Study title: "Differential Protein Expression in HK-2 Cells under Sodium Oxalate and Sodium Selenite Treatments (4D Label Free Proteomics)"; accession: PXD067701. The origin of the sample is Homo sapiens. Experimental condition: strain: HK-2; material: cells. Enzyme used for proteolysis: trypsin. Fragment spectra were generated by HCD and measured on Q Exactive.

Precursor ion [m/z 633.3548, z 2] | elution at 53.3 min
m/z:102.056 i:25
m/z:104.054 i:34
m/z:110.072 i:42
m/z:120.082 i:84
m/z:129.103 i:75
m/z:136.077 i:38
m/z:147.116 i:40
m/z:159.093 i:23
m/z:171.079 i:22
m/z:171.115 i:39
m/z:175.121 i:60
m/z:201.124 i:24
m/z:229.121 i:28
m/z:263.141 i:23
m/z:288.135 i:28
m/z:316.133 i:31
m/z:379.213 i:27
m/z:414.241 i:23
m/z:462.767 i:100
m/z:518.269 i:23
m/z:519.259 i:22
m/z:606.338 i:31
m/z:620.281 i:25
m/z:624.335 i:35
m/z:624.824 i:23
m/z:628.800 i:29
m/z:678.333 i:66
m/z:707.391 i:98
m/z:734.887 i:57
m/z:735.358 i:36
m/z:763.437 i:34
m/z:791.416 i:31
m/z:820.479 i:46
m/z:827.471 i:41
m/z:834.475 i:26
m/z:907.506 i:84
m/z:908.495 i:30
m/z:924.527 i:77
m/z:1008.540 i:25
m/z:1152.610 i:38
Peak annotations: 120.082 imm. F, 171.115 b2, 175.121 y1, 379.213 y3, 606.338 y5, 707.391 y6, 820.479 y7, 907.506 y8, 1152.610 y11
Proposed peptide: LGSTSITNLGFR, 0.99
Share of listed intensity explained: 31%
Bond coverage: 8 of 11
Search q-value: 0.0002
Species: Homo sapiens
Stretches of unproven order: S3-T4, N8-L9, G10-F11